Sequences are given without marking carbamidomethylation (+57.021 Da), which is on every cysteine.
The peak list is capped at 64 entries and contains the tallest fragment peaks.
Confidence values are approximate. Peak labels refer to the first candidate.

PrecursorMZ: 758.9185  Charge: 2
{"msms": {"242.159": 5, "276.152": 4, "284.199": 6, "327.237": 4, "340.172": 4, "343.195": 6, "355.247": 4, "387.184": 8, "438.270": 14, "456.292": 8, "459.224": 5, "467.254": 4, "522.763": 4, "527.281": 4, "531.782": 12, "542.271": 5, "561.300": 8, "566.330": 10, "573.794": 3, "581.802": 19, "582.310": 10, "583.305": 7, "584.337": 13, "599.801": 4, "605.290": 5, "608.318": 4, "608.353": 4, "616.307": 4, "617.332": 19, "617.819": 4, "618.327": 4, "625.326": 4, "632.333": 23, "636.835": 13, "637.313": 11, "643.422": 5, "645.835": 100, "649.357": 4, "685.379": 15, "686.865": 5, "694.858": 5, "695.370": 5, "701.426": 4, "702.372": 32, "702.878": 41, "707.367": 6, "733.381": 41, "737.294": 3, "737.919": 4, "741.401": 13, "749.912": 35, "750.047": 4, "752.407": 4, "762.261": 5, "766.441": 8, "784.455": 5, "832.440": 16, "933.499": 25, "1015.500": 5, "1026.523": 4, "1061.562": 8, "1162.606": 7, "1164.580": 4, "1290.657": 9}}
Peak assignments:
| m/z | ion |
|---|---|
| 276.152 | y2 +EK |
| 561.300 | y4 +RE |
| 632.333 | y5 +A |
| 733.381 | y6 +T |
| 832.440 | y7 +V |
| 933.499 | y8 +T |
| 467.254 | y8^2+ |
| 1061.562 | y9 +Q |
| 1162.606 | y10 +T |
| 581.802 | y10^2+ |
| 617.332 | y11^2+ +A |
| 1290.657 | y12 +G |
| 645.835 | y12^2+ |
| 702.372 | y13^2+ +L |
| 284.199 | b3 +LLG |
| 584.337 | b6 +ATQ |
| 685.379 | b7 +T |
| 784.455 | b8 +V |
| 387.184 | y3-18 |
| 522.763 | y9-17^2+ |
| 608.318 | y11-18^2+ |
| 636.835 | y12-18^2+ |
| 637.313 | y12-17^2+ |
| 438.270 | b5-18 |
| 566.330 | b6-18 |
| 766.441 | b8-18 |
| 749.912 | p-18^2+ |
| 343.195 | int(LGAT) |
| 702.878 | y13^2+ isotope |
ID: LLGATQTVTAREEK
Estimated probability: 99%
Not ruled out: none found
Mods: none | Elemental formula: C64H113N19O23 | Residues whose order the peaks leave open: R11-E12, E13-K14

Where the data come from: Sample: Flavobacterium sp. F52. Recorded for this sample: material: whole cells; medium: minimal A medium with glucose. The enzyme used for digestion was trypsin. Recorded on Orbitrap Fusion.